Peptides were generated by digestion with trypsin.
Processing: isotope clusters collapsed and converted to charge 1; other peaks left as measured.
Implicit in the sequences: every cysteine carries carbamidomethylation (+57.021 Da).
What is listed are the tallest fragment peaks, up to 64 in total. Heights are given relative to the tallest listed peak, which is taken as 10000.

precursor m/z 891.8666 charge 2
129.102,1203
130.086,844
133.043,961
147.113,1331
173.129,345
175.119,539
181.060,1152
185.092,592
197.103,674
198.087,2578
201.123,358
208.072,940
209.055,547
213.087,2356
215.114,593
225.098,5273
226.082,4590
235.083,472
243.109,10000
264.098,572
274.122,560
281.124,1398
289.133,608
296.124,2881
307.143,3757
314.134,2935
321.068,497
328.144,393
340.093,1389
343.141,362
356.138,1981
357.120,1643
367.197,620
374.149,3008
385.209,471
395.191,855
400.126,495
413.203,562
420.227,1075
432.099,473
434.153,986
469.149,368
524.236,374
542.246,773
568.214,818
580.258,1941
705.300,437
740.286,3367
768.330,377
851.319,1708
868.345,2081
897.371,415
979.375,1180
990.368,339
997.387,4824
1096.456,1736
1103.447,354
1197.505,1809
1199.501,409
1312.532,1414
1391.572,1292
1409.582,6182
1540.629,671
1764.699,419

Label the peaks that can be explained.
y1 147.113; y2 307.143; y3 420.227; y4 580.258; y5 740.286; y6 868.345; y7 997.387; y8 1096.456; y9 1197.505; y10 1312.532; y11 1409.582; y11 2+ 705.300; y12 1540.629; b2 243.109; b3 374.149; y1-H2O 129.102; y1-NH3 130.086; y2-H2O 289.133; y6-NH3 851.319; y7-H2O 979.375; y11-H2O 1391.572; b2-H2O 225.098; b2-NH3 226.082; b3-H2O 356.138; b3-NH3 357.120; b5-H2O 568.214; b7-H2O 768.330; b8-H2O 897.371; a2 215.114; internal TV-CO 173.129; internal PD-CO 185.092; internal TV 201.123; internal PD 213.087; internal CL 274.122; internal PDT-H2O 296.124; internal PDT 314.134; internal CC 321.068; internal NMP 343.141; internal PDTV 413.203; internal CCL 434.153; internal PDTVE 542.246; immonium C(cam) 133.043

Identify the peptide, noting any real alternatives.
1) QNMPDTVEQCCLCK (confident, 99%)

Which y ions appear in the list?
y1, y2, y3, y4, y5, y6, y7, y8, y9, y10, y11 and y12.

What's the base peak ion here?
The peak at m/z 243.109 is the ion b2, which here means the first 2 residues (QN), charge 1+.

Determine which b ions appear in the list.
b2 and b3.